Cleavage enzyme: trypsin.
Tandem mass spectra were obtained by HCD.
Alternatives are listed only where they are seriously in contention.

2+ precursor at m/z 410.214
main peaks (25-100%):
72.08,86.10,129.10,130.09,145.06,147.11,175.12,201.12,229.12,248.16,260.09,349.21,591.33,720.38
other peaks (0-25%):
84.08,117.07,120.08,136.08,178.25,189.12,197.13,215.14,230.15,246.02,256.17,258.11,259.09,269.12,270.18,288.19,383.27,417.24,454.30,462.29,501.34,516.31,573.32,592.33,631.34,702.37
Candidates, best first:
- TSDVIER (confidence 85%)
- PMELTTK (confidence 10%)
More than one sequence is compatible with the scan.
Modifications: none | Molecular formula: C33H58N10O14 | Share of listed intensity explained: 19% | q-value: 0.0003
Fragment assignments (best match): 175.12 is y1 +R; 417.24 is y3 +IE; 516.31 is y4 +V; 631.34 is y5 +D; 72.08 is imm(V); 86.10 is imm(L/I)